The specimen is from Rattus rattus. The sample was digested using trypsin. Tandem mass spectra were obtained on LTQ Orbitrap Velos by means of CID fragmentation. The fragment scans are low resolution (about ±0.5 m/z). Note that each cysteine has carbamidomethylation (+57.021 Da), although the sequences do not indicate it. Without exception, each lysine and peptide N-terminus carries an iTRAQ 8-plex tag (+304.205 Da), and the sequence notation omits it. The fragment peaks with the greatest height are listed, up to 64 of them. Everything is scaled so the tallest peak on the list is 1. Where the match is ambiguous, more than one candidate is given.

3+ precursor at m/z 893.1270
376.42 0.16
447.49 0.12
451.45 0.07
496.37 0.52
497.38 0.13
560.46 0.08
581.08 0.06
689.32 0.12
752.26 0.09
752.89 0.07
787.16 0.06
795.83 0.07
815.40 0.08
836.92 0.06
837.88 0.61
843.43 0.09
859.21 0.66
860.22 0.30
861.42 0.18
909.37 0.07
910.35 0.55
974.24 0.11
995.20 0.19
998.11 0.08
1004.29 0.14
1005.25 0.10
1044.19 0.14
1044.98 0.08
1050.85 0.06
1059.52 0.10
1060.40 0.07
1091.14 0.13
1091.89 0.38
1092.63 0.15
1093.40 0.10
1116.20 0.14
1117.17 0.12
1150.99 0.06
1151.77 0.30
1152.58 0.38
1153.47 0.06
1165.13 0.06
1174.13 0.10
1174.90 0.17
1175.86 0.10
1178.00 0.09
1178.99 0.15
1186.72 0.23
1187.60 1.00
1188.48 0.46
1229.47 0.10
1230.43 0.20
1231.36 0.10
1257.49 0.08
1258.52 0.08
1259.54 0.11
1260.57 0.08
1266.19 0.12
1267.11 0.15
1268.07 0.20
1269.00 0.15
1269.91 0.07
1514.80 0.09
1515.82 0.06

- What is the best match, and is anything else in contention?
  #1 AALETVDRLTESLDFTDYASR, confident, 99%

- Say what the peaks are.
  y7	859.21
y14++	837.88
b14++	910.35
y4	496.37
b17++	1091.89
y7 13C	860.22
y20++	1151.77
y17++	995.20
b1	376.42
y19++	1116.20
y4 13C	497.38
b4	689.32
b2	447.49
y18++	1059.52
b3	560.46
b11++	752.89
b12-H2O++	787.16
b8++	581.08